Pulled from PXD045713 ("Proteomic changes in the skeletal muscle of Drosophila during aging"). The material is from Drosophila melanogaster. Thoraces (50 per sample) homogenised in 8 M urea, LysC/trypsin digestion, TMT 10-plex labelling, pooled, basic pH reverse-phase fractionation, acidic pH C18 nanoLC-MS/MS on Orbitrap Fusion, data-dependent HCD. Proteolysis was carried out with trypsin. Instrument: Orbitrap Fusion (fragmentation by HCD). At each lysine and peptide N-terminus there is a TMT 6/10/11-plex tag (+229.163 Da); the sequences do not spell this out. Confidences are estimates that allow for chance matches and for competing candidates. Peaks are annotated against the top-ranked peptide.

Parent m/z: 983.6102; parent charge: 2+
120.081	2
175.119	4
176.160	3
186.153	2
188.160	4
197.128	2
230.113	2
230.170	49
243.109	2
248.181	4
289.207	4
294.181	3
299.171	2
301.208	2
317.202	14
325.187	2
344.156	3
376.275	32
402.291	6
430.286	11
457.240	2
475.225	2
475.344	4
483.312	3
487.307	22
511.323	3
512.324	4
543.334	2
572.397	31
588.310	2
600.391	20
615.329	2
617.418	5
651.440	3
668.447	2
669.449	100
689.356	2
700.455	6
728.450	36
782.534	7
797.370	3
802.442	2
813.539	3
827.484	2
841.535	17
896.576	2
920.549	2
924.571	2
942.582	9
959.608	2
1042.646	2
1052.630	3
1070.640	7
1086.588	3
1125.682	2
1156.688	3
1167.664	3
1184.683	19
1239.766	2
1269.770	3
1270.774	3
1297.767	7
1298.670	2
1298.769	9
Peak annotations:
* 376.275 = y1 +K
* 475.344 = y2 +V
* 572.397 = y3 +P
* 669.449 = y4 +P
* 782.534 = y5 +L
* 896.576 = y6 +N
* 1125.682 = y8 +TQ
* 317.202 = b1 +S
* 430.286 = b2 +L
* 487.307 = b3 +G
* 600.391 = b4 +L
* 728.450 = b5 +Q
* 841.535 = b6 +L
* 942.582 = b7 +T
* 1070.640 = b8 +Q
* 1184.683 = b9 +N
* 1297.767 = b10 +L
* 651.440 = y4-H2O
* 924.571 = b7-H2O
* 1052.630 = b8-H2O
* 1167.664 = b9-NH3
* 289.207 = a1
* 402.291 = a2
* 700.455 = a5
* 813.539 = a6
* 1042.646 = a8
* 1156.688 = a9
* 1269.770 = a10
* 197.128 = internal PV
* 230.113 = internal TQ
* 243.109 = internal QN
* 294.181 = internal PPV
* 299.171 = internal GLQ
* 325.187 = internal NLP
* 344.156 = internal TQN
* 457.240 = internal LTQN
* 230.170 = tag ion
* 1270.774 = a10 13C
* 1298.769 = b10 13C
Proposed peptides:
1. SLGLQLTQNLPPVK	confident, 99%
Modifications: only the fixed ones
Formula: C84[13C]8H158N20[15N]2O24
Calculated mass: 1965.2028 Da
Mass error: +1.5 ppm
Protein's organism: Drosophila melanogaster
Measured neutral mass: 1965.206 Da